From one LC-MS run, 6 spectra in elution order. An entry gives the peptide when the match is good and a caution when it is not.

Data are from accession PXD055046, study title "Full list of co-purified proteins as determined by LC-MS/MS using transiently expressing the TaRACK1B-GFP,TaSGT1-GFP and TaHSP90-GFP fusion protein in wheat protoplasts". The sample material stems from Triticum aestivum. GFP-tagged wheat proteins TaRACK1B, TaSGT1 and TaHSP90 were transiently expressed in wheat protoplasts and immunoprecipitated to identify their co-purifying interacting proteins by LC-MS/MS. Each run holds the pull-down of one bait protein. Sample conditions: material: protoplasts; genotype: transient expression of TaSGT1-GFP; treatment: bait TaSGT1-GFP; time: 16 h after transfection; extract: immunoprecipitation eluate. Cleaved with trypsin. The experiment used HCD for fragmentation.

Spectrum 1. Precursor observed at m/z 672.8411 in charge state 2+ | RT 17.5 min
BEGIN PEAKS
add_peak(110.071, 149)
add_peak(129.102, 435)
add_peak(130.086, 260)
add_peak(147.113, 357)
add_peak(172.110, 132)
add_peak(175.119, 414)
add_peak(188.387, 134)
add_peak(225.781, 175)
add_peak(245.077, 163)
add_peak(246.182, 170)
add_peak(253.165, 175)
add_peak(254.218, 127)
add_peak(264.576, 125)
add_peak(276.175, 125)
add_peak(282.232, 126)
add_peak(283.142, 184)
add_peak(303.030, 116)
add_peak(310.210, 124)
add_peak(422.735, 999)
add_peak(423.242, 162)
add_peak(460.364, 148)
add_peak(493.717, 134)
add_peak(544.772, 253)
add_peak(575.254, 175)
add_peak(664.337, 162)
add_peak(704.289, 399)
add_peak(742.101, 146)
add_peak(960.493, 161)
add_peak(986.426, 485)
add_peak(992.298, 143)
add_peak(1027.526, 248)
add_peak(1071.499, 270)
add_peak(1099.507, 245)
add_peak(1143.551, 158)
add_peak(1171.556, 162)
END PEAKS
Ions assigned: -
ID: unknown

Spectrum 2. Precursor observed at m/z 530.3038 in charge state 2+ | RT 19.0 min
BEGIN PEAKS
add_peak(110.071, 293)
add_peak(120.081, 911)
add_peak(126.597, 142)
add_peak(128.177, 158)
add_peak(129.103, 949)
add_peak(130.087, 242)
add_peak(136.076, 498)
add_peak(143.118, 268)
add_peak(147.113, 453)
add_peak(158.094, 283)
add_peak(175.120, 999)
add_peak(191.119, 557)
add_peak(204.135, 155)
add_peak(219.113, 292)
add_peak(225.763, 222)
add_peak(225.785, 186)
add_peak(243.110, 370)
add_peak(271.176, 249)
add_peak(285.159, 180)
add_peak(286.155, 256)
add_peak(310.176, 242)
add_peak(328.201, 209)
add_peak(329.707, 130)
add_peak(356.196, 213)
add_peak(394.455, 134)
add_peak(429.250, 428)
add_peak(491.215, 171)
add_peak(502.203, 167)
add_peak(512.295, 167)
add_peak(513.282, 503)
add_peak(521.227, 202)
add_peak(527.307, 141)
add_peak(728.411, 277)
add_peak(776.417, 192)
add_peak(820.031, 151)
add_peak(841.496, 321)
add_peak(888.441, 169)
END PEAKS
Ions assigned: -
ID: no confident match

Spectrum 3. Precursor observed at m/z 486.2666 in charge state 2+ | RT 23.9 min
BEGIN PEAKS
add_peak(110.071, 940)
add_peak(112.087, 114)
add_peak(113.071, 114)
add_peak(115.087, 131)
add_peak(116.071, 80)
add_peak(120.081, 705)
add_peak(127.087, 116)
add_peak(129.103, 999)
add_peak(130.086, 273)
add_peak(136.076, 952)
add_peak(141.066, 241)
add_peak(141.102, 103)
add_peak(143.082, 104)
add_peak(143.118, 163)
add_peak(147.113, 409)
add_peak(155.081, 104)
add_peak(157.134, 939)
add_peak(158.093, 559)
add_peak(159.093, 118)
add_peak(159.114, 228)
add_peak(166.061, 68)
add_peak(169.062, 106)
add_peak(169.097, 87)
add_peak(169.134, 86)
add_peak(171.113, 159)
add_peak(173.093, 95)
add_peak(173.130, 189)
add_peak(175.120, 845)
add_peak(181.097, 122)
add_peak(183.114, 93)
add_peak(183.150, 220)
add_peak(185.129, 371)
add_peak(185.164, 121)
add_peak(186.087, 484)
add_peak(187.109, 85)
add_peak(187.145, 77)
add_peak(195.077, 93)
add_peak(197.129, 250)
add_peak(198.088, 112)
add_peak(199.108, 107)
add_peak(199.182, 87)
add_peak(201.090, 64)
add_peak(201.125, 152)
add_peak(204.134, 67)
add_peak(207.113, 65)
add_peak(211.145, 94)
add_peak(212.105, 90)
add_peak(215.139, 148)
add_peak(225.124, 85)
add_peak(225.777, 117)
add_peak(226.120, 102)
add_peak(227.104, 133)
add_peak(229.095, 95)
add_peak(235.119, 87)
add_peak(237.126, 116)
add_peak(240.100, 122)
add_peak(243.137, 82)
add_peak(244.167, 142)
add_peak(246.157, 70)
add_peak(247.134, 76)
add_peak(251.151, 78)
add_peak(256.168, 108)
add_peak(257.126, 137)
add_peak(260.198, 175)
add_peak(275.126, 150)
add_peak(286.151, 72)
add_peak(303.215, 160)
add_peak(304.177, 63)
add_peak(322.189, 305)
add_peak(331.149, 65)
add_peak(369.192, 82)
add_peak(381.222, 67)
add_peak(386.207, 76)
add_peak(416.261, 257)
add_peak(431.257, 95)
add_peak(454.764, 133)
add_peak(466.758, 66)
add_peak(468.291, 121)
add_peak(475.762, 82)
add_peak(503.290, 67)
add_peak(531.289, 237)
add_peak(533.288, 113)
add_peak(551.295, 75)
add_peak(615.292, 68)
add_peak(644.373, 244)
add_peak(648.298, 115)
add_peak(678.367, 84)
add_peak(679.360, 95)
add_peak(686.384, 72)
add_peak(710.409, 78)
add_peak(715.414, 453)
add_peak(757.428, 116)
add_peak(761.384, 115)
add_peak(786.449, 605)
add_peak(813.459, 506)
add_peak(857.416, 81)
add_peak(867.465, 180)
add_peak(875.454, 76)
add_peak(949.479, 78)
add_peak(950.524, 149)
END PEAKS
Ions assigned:
112.087  imm(R-NH3)
158.093  a2
169.062  b2-NH3
175.120  y1
186.087  b2
240.100  b3-NH3
256.168  internal AAL
257.126  b3
416.261  y3
531.289  y4
644.373  y5
715.414  y6
786.449  y7
ID: NAAALDQIR (0.90)
Precursor mass error: -1.0 ppm; Order not shown by the fragments: N1-A2, Q7-I8

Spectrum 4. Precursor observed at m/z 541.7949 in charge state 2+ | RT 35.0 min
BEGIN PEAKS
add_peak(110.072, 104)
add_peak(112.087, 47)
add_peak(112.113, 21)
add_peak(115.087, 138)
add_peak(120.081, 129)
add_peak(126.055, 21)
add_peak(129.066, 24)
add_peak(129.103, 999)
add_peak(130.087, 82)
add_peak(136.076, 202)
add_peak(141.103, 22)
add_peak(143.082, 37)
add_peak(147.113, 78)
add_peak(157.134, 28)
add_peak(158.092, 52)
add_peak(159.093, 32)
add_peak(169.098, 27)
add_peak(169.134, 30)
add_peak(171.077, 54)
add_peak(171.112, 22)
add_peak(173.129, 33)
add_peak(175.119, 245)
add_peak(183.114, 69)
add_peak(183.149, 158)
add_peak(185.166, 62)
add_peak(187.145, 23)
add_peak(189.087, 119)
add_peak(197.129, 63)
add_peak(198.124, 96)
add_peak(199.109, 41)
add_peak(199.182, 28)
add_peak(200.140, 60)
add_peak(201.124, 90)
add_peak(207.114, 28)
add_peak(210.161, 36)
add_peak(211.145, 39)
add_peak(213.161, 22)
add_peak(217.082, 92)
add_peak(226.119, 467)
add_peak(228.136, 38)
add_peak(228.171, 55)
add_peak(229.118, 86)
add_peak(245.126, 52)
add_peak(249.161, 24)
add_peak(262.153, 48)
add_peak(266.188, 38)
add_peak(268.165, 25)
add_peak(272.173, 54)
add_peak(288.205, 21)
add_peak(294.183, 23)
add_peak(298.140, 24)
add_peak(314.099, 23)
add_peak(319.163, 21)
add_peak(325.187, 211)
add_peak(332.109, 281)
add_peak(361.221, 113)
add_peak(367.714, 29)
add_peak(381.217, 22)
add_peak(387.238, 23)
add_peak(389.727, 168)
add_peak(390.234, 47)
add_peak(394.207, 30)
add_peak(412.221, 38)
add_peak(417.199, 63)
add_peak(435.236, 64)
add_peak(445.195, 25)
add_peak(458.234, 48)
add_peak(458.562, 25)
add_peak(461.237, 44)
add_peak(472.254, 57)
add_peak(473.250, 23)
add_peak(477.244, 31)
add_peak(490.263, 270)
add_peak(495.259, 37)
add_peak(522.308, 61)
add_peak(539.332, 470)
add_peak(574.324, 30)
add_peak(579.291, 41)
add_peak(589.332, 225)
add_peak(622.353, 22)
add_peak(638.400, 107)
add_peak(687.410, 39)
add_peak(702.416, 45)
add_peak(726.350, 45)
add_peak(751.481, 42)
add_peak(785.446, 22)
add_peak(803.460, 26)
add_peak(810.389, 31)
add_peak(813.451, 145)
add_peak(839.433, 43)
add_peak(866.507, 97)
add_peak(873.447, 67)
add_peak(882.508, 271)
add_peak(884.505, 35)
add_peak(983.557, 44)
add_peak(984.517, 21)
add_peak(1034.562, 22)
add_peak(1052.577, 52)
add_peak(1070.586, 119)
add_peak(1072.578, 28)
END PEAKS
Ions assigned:
112.087  imm(R-NH3)
158.092  y1-NH3
175.119  y1
189.087  a2
217.082  b2
288.205  y2
314.099  b3-H2O
332.109  b3
417.199  a4
445.195  b4
522.308  y5-NH3
539.332  y5
638.400  y6
751.481  y7
866.507  y8
ID: SEDIVPGPIR (0.90)
Precursor mass error: -1.4 ppm; Order not shown by the fragments: S1-E2, P6-P8

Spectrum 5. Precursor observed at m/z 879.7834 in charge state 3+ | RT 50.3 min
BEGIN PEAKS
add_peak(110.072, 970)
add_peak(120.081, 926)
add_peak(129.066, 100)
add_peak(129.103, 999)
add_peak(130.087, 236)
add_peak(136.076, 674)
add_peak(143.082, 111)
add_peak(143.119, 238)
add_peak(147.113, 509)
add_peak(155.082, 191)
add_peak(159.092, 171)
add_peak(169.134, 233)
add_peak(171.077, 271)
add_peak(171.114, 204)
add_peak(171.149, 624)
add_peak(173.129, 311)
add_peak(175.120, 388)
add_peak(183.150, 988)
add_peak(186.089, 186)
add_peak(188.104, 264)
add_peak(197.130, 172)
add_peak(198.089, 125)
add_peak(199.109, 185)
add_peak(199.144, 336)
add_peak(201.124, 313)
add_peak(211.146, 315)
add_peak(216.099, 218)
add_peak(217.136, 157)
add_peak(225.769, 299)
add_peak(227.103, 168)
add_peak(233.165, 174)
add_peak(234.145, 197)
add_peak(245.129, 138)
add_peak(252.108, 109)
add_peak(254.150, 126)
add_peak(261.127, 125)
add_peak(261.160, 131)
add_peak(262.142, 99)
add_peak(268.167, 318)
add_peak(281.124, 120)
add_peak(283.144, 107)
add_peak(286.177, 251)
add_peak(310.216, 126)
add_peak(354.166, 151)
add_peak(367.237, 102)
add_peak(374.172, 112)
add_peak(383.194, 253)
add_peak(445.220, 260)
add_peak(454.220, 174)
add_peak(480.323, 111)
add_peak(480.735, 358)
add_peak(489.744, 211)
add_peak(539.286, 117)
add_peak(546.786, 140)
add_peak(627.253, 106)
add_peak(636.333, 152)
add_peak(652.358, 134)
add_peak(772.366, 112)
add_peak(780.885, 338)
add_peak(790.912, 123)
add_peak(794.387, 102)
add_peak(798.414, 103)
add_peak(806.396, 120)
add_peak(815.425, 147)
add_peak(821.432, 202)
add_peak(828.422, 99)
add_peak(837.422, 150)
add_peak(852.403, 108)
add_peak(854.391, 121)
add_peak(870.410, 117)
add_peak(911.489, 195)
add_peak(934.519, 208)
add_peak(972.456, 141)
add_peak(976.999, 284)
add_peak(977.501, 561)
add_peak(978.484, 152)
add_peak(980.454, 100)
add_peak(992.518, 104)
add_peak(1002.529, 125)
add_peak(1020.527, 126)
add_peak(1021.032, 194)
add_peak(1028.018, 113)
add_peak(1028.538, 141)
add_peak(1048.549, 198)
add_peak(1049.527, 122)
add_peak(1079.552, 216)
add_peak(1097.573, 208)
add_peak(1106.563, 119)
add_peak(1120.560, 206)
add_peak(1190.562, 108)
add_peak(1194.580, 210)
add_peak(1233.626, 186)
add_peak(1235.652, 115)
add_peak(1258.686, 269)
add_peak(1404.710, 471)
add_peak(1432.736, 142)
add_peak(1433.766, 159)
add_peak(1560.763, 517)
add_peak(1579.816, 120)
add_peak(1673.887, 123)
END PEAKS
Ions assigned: -
ID: unknown

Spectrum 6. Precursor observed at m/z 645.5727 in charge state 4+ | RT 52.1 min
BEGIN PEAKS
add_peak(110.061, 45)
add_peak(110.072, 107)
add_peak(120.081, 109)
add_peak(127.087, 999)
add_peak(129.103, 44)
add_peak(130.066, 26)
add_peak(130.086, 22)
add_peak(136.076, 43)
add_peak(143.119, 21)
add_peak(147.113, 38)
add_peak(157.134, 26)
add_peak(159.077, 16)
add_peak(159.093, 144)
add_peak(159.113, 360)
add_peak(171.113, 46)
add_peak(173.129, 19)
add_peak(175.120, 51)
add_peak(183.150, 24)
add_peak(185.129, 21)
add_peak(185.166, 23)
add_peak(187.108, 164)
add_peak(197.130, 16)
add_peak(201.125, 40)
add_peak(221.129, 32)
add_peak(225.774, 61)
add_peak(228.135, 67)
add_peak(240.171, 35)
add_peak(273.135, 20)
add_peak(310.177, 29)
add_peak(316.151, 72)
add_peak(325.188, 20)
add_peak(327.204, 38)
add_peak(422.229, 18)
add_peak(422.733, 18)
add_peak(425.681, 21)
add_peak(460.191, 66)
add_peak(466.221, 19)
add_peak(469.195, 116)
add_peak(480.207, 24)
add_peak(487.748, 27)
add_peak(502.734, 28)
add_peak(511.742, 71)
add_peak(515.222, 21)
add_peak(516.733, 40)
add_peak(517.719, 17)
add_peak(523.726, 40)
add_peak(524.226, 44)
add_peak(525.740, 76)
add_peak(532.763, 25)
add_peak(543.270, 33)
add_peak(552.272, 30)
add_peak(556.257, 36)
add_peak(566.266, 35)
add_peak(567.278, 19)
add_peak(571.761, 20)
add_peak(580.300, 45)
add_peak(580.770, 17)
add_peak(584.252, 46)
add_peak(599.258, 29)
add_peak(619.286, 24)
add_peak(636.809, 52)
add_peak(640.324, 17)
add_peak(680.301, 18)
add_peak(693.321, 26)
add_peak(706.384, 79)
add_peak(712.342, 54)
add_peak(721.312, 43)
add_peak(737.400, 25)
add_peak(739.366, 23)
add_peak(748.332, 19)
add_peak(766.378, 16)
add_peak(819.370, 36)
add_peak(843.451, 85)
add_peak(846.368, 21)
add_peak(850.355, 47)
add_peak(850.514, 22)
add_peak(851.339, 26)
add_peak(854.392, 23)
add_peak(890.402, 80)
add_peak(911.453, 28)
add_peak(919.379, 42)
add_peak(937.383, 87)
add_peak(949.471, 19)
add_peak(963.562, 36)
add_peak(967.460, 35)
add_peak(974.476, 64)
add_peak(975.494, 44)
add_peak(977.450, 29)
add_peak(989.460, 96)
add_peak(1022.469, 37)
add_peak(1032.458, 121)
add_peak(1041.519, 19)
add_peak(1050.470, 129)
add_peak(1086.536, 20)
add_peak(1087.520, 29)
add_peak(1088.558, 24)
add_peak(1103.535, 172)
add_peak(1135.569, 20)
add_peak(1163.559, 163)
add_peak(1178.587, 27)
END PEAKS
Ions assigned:
110.072  imm(H)
120.081  imm(F)
129.103  y1-H2O
130.086  y1-NH3
136.076  imm(Y)
143.119  a2
147.113  y1
159.093  imm(W)
171.113  b2
310.177  y2
532.763  b11(2+)
543.270  y10-NH3(2+)
580.300  b12-H2O(2+)
619.286  y5
712.342  b7
739.366  b14(2+)
748.332  y6
819.370  y7
890.402  y8
967.460  b10
ID: IGAGHFEPTGPINWIVAAEGHDYK (0.99)
Precursor mass error: +0.5 ppm; Order not shown by the fragments: I1-G2, A3-E7, P8-G10, I12-W14, I15-V16, G20-D22